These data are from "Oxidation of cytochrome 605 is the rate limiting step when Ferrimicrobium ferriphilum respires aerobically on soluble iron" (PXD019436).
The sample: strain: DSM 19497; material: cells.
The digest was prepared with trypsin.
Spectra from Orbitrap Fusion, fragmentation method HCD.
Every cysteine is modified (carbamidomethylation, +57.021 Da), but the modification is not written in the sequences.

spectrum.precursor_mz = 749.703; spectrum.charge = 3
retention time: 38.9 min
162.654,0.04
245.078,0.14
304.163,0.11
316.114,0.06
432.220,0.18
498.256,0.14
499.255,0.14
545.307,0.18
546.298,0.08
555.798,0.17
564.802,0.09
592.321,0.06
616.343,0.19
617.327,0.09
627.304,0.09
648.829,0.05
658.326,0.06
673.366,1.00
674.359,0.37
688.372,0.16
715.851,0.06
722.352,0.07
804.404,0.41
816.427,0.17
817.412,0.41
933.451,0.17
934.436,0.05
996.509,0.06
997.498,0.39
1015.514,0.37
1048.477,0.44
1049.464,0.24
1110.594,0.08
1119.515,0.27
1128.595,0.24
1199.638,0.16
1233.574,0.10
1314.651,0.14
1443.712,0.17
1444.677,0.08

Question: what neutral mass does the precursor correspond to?
Take the m/z, subtract 1.00728, multiply what remains by 3, and you get 2246.087 Da.

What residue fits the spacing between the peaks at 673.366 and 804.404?
For a gap of 131.038, the match is methionine (M), with residue mass 131.040.

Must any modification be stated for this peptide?
Yep: deamidation on Q8.

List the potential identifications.
LPSAVGYQ[+0.9840]PTLADEMGALQER
Confidence: very likely

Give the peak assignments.
245.078 (DE internal), 304.163 (y2), 316.114 (ADE internal), 432.220 (y3), 498.256 (PTLAD internal), 545.307 (y4), 616.343 (y5), 627.304 (PTLADE internal), 658.326 (y12-H2O^2+), 673.366 (y6), 688.372 (b7), 715.851 (y13^2+), 804.404 (y7), 817.412 (b8), 933.451 (y8), 997.498 (b10-H2O), 1015.514 (b10), 1048.477 (y9), 1110.594 (b11-H2O), 1119.515 (y10), 1128.595 (b11), 1199.638 (b12), 1314.651 (b13), 1443.712 (b14)

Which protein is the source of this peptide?
ATP synthase subunit beta (atpD1, A0A0D8FYN2), residues 282 to 302.

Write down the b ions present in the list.
b7, b8, b10, b11, b12, b13 and b14.